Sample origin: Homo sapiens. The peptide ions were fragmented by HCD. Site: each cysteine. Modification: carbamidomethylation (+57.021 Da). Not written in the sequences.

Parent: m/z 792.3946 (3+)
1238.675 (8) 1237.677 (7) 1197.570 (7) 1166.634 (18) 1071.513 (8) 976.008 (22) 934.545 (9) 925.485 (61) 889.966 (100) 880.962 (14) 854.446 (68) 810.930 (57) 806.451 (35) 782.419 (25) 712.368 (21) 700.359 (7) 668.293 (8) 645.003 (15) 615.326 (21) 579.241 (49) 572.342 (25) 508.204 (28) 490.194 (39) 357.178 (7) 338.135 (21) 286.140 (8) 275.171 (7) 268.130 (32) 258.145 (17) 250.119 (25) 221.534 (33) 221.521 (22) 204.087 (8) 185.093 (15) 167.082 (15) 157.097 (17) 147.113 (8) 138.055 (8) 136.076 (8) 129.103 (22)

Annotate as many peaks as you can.
y1 +K = 147.11, y2 +Q = 275.17, y5 +PTV = 572.34, y7 +PH = 806.45, y8 +K = 934.55, y10 +TM = 1166.63, y11 +A = 1237.68, y15(2+) = 782.42, y16(2+) +G = 810.93, y17(2+) +S = 854.45, y18(2+) +A = 889.97, y19(2+) +A = 925.49, y20(2+) +T = 976.01, y22(3+) +PS = 712.37, b3 +[Gln->pyro-Glu]-QEP = 338.14, b7 = 668.29, y1-18 = 129.10, y2-17 = 258.15, y18-18(2+) = 880.96, b5-18 = 508.20, b6-18 = 579.24, int. PS-28 = 157.10, int. PS-18 = 167.08, int. PS = 185.09, int. PST-18 = 268.13, int. PST = 286.14, int. PSTA = 357.18, y11 iso1 = 1238.68

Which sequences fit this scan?
- [Gln->pyro-Glu]-QEPSTAASGPASAATMKPHPTVQK (confident, 99%)